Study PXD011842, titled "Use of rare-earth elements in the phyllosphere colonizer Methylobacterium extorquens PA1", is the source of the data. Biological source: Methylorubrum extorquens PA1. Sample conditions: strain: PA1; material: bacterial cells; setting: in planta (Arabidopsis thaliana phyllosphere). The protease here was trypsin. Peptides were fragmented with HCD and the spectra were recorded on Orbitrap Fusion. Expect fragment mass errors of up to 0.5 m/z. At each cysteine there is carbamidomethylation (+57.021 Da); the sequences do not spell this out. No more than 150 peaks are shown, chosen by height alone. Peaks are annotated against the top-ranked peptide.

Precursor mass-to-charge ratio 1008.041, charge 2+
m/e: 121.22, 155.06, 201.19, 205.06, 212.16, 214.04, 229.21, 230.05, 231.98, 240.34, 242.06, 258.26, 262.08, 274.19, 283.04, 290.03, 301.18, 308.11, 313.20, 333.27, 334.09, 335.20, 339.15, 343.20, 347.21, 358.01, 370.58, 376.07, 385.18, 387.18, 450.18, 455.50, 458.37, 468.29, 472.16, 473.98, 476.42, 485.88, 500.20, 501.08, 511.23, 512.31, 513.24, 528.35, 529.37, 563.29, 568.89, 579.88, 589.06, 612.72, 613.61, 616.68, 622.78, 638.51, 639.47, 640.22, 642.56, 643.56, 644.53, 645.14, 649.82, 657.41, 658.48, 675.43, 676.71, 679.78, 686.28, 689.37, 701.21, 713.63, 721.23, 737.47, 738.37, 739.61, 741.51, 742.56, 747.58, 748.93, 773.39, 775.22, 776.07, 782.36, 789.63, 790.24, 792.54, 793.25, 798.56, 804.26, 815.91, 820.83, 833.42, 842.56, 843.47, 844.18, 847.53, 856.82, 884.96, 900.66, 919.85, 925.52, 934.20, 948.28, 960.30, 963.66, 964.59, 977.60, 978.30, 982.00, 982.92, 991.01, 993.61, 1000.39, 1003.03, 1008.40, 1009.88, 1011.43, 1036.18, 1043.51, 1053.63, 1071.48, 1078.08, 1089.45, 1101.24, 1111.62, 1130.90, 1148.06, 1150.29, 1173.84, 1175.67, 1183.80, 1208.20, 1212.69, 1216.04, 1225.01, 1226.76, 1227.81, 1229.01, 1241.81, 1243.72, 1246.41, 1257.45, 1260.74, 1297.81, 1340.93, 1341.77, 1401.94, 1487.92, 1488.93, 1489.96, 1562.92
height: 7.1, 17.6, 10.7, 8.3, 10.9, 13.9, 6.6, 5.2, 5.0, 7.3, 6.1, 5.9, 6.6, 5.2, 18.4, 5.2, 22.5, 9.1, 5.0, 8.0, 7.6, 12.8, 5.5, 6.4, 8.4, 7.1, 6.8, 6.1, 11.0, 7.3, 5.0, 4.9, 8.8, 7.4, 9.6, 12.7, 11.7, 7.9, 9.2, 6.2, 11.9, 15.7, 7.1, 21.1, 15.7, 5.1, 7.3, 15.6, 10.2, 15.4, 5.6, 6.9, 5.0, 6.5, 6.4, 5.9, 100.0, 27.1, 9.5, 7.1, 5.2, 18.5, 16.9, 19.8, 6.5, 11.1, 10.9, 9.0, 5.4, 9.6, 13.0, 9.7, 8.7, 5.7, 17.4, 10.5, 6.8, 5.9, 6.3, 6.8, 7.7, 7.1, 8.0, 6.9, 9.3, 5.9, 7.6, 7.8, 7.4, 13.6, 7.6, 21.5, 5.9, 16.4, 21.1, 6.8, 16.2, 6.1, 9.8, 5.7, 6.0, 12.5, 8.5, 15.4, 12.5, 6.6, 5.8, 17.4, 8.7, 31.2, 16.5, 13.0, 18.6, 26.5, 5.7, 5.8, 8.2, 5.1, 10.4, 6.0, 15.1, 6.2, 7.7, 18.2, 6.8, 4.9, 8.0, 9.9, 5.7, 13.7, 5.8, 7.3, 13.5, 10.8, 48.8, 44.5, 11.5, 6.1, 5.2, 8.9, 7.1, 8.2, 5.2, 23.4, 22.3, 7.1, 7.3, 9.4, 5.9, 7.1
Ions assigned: 274.19 y2; 387.18 y3; 642.56 y6; 741.51 y7; 842.56 y8; 1226.76 y11; 1340.93 y12; 1487.92 y13; 301.18 b3; 528.35 b5; 675.43 b6; 155.06 b2-H2O; 511.23 b5-NH3; 657.41 b6-H2O; 643.56 y6 iso1; 742.56 y7 iso1; 843.47 y8 iso1; 1227.81 y11 iso1; 1341.77 y12 iso1
Possible peptides: {"ATQINFNPTWTVPASIVR": 0.99}
Modified residues: none; Molecular formula: C92H143N25O26; Calculated monoisotopic mass: 2014.0636 Da; Matched intensity: 27%; Cleavages seen: 9 of 17; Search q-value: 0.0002; Source protein: L,D-transpeptidase family protein (KEC54_08040, A0A1P8QIM4); Residues: 224-241; Neutral mass: 2014.067 Da; Residues whose order the peaks leave open: A1-Q3, I4-N5, P8-W10, P13-S15, V17-R18